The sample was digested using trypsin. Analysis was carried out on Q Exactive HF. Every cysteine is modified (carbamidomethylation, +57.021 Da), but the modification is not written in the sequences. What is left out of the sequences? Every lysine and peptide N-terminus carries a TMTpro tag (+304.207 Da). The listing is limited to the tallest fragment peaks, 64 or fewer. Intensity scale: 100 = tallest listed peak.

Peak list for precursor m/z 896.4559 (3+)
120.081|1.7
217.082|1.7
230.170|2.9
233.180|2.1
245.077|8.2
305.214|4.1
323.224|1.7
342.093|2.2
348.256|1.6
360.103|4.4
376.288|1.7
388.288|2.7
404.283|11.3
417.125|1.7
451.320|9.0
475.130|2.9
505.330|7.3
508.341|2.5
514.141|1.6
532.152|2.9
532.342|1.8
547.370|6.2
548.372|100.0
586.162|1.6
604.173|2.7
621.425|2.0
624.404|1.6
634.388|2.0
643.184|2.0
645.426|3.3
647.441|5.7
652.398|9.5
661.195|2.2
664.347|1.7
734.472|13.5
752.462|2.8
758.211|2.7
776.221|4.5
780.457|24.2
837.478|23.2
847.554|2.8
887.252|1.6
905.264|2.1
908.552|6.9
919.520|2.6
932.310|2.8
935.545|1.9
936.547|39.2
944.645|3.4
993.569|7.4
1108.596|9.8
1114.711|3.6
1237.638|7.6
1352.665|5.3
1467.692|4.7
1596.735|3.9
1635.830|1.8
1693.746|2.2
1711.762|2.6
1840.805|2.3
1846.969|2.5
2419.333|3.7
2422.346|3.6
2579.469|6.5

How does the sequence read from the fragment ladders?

Precursor m/z 896.4559 at 3+ works out to 2686.346 Da neutral mass.

The y ladder begins at 19.018 (water plus a proton) and is read from the C-terminus:
y1 451.320: +432.302 = K(+304.21)
y2 548.372: +97.052 = P
y3 647.441: +99.069 = V
y4 734.472: +87.031 = S
y5 847.554: +113.082 = L/I
Subtract the last y ion from the whole peptide (MH+): 1839.80 = an open gap

Beginning at a proton (1.007), read the b ions from the N-terminus:
b1 404.283: +403.276 = V with the terminal +304.21
b2 505.330: +101.047 = T
b3 652.398: +147.068 = F
b4 780.457: +128.059 = Q
b5 837.478: +57.021 = G
b6 936.547: +99.069 = V
b7 993.569: +57.022 = G
b8 1108.596: +115.027 = D
b9 1237.638: +129.042 = E
b10 1352.665: +115.027 = D
b11 1467.692: +115.027 = D
b12 1596.735: +129.043 = E
b13 1711.762: +115.027 = D
b14 1840.805: +129.043 = E

Match: VTFQGVGDEDDEDEISVPK, calculated mass 2686.347 Da. The steps do not tell L from I, so the letters chosen there are not shown by the ladders.

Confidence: 99%
Annotated peaks: 451.32 [y1+] | 548.37 [y2+] | 647.44 [y3+] | 734.47 [y4+] | 847.55 [y5+] | 404.28 [b1+] | 505.33 [b2+] | 652.40 [b3+] | 780.46 [b4+] | 837.48 [b5+] | 936.55 [b6+] | 993.57 [b7+] | 1108.60 [b8+] | 1237.64 [b9+] | 1352.67 [b10+] | 1467.69 [b11+] | 1596.74 [b12+] | 1711.76 [b13+] | 1840.81 [b14+] | 634.39 [b3-H2O+] | 919.52 [b6-NH3+] | 1693.75 [b13-H2O+] | 376.29 [a1+] | 624.40 [a3+] | 752.46 [a4+] | 908.55 [a6+] | 217.08 [internal DE-CO] | 245.08 [internal DE] | 342.09 [internal DED-H2O] | 360.10 [internal DED] | 417.13 [internal GDED] | 475.13 [internal DEDD] | 120.08 [Imm-F] | 305.21 [tag ion]